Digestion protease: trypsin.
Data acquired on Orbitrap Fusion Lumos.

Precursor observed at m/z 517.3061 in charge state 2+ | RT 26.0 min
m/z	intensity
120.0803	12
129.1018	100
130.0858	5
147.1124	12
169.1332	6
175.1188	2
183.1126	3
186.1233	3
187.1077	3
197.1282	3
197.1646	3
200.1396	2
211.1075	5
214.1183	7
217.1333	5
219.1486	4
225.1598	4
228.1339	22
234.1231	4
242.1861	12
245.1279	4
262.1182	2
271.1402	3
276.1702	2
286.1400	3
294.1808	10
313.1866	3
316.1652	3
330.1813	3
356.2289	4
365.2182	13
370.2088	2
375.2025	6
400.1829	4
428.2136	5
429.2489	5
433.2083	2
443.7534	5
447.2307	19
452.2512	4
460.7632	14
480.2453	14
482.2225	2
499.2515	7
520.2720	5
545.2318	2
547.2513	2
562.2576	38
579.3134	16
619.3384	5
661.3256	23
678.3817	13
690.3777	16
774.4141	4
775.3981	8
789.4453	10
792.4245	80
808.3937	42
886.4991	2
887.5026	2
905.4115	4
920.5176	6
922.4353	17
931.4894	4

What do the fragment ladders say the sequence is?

The precursor, m/z 517.3061 with charge state 2+, has neutral mass 1032.598 Da.

y series from the C-terminal end, starting value H2O + H+ (19.018):
y1 147.1124: +128.0946 = K
y2 294.1808: +147.0684 = F
y3 365.2182: +71.0374 = A
y4 480.2453: +115.0271 = D
y5 579.3134: +99.0681 = V
y6 678.3817: +99.0683 = V
y7 792.4245: +114.0428 = N
y8 920.5176: +128.0931 = K
The gap from the last y ion to the whole peptide (MH+) is 113.09, which corresponds to L/I

b series, N-terminal residue first, counted from a proton (1.007):
b2 242.1861: +241.1788 = possibly K + L/I
b3 356.2289: +114.0428 = N
b ion 887.5026: +531.2737 = unidentified residues
Delta (MH+ - H2O - last b): 128.09 = K

This spectrum was matched to LKNVVDAFK, which has a computed mass of 1032.597 Da. Note that the steps do not separate L from I.

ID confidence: 99%
Labelled peaks: 147.11 = y1+; 294.18 = y2+; 365.22 = y3+; 480.25 = y4+; 579.31 = y5+; 678.38 = y6+; 792.42 = y7+; 920.52 = y8+; 460.76 = y8++; 242.19 = b2+; 356.23 = b3+; 887.50 = b8+; 129.10 = y1-H2O+; 130.09 = y1-NH3+; 276.17 = y2-H2O+; 774.41 = y7-H2O+; 775.40 = y7-NH3+; 452.25 = y8-NH3++; 225.16 = b2-NH3+; 219.15 = b4-H2O++; 286.14 = internal-VDA; 313.19 = internal-NVV; 428.21 = internal-NVVD; 433.21 = internal-VDAF; 120.08 = immonium F
Probably co-isolated: INFVDSQGR, charge 2, m/z 518.26; its peaks: 175.12 = y1+; 228.13 = b2+; 375.20 = b3+; 447.23 = y4+; 562.26 = y5+; 661.33 = y6+; 808.39 = y7+; 922.44 = y8+